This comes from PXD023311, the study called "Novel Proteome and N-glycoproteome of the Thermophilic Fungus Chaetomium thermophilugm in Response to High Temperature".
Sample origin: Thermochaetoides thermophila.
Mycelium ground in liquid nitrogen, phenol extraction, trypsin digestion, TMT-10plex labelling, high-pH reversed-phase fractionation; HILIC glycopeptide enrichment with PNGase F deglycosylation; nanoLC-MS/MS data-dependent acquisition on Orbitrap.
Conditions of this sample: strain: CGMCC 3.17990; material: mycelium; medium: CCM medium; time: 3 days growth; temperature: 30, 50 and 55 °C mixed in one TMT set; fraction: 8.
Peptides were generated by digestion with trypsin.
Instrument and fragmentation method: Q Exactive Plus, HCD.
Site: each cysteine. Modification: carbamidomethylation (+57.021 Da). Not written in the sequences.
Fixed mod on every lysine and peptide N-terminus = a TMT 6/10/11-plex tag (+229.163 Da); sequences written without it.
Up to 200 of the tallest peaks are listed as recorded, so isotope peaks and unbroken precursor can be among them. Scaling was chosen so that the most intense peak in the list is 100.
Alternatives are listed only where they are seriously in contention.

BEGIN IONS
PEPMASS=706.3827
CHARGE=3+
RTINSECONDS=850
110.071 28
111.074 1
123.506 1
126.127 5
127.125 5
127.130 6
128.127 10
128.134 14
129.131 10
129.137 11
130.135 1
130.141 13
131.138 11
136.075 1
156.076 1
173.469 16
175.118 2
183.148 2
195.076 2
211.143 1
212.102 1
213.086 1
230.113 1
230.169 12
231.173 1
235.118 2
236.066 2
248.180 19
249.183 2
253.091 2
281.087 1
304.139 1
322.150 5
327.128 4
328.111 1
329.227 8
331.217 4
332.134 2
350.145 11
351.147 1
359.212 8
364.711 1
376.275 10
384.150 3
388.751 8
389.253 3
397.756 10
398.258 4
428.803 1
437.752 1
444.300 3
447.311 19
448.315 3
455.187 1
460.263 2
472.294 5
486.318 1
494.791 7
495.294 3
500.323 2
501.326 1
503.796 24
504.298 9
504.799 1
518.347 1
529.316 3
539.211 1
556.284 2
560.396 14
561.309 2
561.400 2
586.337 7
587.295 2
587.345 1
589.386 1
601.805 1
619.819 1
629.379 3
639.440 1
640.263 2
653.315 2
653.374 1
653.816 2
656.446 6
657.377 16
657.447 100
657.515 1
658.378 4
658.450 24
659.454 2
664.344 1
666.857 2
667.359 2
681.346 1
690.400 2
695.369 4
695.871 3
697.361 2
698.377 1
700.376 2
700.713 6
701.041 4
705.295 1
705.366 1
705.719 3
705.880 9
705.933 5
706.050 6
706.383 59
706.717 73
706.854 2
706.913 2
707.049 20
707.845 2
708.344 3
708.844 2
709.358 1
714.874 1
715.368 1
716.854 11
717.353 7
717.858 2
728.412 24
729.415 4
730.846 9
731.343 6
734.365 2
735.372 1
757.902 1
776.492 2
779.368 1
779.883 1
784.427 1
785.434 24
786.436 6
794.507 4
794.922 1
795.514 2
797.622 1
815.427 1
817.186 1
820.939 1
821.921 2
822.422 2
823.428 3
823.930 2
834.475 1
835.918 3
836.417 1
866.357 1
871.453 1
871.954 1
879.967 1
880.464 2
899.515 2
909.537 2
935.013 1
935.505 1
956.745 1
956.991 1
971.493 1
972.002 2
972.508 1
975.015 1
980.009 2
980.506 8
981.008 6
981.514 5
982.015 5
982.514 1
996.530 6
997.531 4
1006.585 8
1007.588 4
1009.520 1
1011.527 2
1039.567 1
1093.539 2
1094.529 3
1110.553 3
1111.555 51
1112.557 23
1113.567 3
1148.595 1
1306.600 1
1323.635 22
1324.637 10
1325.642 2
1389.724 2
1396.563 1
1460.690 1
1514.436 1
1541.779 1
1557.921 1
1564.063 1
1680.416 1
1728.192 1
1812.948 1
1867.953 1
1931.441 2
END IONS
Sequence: EIGGAAGPNDPDHPIAK, 99%
PTMs: only the fixed ones
Formula: C87[13C]8H151N23[15N]2O29
Error: -2.6 ppm
Share of listed intensity explained: 77%
Cleavages seen: 15 of 16
Protein match: lytic cellulose monooxygenase (C4-dehydrogenating) (CTHT_0000930, G0RYX6)
Protein positions: 81-97
Measured neutral mass: 2116.126 Da
Stretches of unproven order: P8-N9
Peak assignments: 110.071: imm. H | 111.074: imm. H+i | 126.127: tag reporter | 127.125: tag reporter | 127.130: tag reporter | 128.127: tag reporter | 128.134: tag reporter | 129.131: tag reporter | 129.137: tag reporter | 130.135: tag reporter | 130.141: tag reporter | 131.138: tag reporter | 183.148: internal PI-28 | 211.143: internal PI | 212.102: internal PN | 213.086: internal DP | 230.169: cleaved tag | 231.173: cleaved tag+i | 235.118: internal HP | 253.091: internal DH | 327.128: internal PND | 328.111: internal DPD | 329.227: y4^2 | 331.217: a1 | 350.145: internal PDH | 351.147: internal PDH+i | 359.212: b1 | 376.275: y1 | 384.150: internal GPND | 397.756: y5^2 | 398.258: y5^2+i | 444.300: a2 | 447.311: y2 | 448.315: y2+i | 472.294: b2 | 494.791: y7-18^2 | 495.294: y7-18^2+i | 503.796: y7^2 | 504.298: y7^2+i | 504.799: y7^2+2i | 529.316: b3 | 539.211: internal PNDPD | 560.396: y3 | 561.309: y8^2 | 561.400: y3+i | 586.337: b4 | 587.345: b4+i | 629.379: a5 | 639.440: y4-18 | 657.377: b5 | 657.447: y4 | 658.378: b5+i | 658.450: y4+i | 659.454: y4+2i | 666.857: y10^2 | 667.359: y10^2+i | 695.369: y11^2 | 695.871: y11^2+i | 700.376: p-18^3 | 700.713: p-17^3 | 706.383: p^3 | 706.717: p^3+i | 707.049: p^3+2i | 728.412: b6 | 729.415: b6+i | 730.846: b13^2 | 731.343: b13^2+i | 785.434: b7 | 786.436: b7+i | 794.507: y5 | 794.922: y14^2 | 795.514: y5+i | 823.428: y15^2 | 823.930: y15^2+i | 835.918: b15^2 | 836.417: b15^2+i | 879.967: y16^2 | 909.537: y6 | 996.530: b9 | 997.531: b9+i | 1006.585: y7 | 1007.588: y7+i | 1093.539: b10-18 | 1094.529: b10-17 | 1111.555: b10 | 1112.557: b10+i | 1113.567: b10+2i | 1306.600: b12-17 | 1323.635: b12 | 1324.637: b12+i | 1325.642: b12+2i | 1389.724: y11 | 1460.690: b13